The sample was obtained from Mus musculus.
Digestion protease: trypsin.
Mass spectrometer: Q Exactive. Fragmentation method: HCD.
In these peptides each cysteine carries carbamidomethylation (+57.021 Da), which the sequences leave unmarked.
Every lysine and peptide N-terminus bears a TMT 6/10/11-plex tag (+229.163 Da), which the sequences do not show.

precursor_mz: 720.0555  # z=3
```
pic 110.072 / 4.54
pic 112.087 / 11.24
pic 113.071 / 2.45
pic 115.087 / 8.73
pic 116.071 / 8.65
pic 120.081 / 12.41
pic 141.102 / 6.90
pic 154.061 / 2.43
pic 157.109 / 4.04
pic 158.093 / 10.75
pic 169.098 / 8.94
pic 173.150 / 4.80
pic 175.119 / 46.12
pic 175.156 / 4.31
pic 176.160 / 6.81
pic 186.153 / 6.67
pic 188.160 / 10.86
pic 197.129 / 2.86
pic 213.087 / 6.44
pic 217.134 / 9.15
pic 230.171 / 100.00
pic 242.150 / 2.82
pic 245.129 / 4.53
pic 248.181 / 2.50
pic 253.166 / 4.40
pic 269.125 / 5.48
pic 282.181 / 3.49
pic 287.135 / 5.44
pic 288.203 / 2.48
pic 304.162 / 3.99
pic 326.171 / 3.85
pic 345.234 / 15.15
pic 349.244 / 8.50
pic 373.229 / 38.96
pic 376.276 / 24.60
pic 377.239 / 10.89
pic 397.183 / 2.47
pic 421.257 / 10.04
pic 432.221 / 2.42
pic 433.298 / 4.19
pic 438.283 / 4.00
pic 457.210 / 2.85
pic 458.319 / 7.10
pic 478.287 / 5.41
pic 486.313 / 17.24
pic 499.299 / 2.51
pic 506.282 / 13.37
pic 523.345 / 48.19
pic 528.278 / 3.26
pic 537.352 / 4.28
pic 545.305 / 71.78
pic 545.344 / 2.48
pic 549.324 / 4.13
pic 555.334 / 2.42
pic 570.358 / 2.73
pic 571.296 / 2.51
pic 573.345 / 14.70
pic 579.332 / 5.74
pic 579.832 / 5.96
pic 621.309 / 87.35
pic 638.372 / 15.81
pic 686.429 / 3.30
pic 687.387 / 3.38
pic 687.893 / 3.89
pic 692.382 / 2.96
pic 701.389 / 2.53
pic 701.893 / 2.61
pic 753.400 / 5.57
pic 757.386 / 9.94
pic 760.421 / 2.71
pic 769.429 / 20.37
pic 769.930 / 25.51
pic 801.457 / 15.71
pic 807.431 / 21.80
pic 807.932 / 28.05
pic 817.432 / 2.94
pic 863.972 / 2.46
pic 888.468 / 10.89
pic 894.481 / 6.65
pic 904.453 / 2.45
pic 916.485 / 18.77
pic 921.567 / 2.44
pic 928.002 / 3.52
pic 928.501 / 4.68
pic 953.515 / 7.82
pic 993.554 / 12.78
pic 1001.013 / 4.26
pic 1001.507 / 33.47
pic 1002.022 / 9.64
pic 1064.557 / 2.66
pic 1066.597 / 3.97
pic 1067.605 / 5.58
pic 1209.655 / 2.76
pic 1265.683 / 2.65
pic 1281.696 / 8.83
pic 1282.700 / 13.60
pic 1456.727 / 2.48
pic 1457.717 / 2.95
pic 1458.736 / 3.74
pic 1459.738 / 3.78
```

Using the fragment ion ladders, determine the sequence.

For precursor m/z 720.0555 and charge 3+: neutral mass 2157.145 Da.

The y ladder begins at 19.018 (water plus a proton) and is read from the C-terminus:
y1 175.119: +156.101 = R
y2 304.162: +129.043 = E
y3 432.221: +128.059 = Q
y4 545.305: +113.084 = L/I
y6 757.386: +212.081 = a gap consistent with D + P
y7 904.453: +147.067 = F
y8 1001.507: +97.054 = P
Remainder from the last y ion to MH+: 1156.64 = a gap of unknown composition

b ladder, read from the N-terminal end, beginning with a proton (1.007):
b1 377.239: +376.232 = F with the terminal +229.16
b2 506.282: +129.043 = E
b3 621.309: +115.027 = D
b5 817.432: +196.123 = a gap consistent with P + V
b6 888.468: +71.036 = A

Between the cleavages of b 888.468 and y 1001.507, by the precursor mass: 269.18 = a gap consistent with L/I + R

So far the sequence reads FED(196.123 Da)A(269.18 Da)PF(212.081 Da)LQER, with masses in place of the unread parts. Any L could be I.

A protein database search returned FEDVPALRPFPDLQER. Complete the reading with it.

196.123 Da is VP, whose residues add up to 196.121.
269.18 Da is LR, whose residues add up to 269.185.
212.081 Da is PD, whose residues add up to 212.080.
The whole peptide comes to 2157.142 Da, against 2157.145 measured.

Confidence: secure
Peak identities: y1 175.119, y2 304.162, y3 432.221, y4 545.305, y6 757.386, y7 904.453, y8 1001.507, y13²⁺ 769.429, b1 377.239, b2 506.282, b3 621.309, b5 817.432, b6 888.468, b8²⁺ 579.332, b10²⁺ 701.389, b12²⁺ 807.431, b13²⁺ 863.972, b14²⁺ 928.002, y1-H2O 157.109, y1-NH3 158.093, y2-NH3 287.135, y4-NH3 528.278, y13-H2O²⁺ 760.421, b10-H2O²⁺ 692.382, a1 349.244, a2 478.287, int(PAL) 282.181, int(PDL) 326.171, int(PALR) 438.283, int(PFPD) 457.210, immonium R-NH3 112.087, immonium F 120.081, whole tag 230.171, b8²⁺ M+1 579.832, b10²⁺ M+1 701.893, y13²⁺ M+1 769.930, b12²⁺ M+1 807.932, b14²⁺ M+1 928.501